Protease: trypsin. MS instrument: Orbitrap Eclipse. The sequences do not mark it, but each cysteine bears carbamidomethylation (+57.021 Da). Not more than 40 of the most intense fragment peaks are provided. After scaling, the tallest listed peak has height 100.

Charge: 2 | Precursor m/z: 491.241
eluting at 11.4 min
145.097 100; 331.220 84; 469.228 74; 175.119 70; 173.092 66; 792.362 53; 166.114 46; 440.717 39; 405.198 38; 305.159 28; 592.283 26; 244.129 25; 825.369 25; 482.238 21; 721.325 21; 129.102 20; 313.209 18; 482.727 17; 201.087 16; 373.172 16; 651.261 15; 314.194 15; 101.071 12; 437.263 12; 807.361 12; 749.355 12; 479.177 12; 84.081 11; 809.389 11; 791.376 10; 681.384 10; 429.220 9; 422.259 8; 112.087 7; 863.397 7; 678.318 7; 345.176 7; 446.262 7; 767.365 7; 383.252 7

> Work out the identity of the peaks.
175.12 y1 | 331.22 y2 | 305.16 y4++ | 809.39 y6 | 405.20 y6++ | 440.72 y7++ | 173.09 b2 | 244.13 b3 | 373.17 b4 | 651.26 b6 | 807.36 b7 | 313.21 y2-H2O | 314.19 y2-NH3 | 429.22 y3-NH3 | 592.28 y4-NH3 | 721.33 y5-NH3 | 791.38 y6-H2O | 792.36 y6-NH3 | 863.40 y7-NH3 | 145.10 a2 | 345.18 a4 | 482.24 prec-H2O++ | 482.73 prec-NH3++ | 201.09 internal AE | 479.18 internal AEYD | 112.09 imm R-NH3

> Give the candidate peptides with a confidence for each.
TAAEYDRR
How sure: near certain

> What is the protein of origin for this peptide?
Protein RETICULATA-RELATED 4 (KIW84_073881, A0A9D4VSL0, Pisum sativum), residues 183 to 190.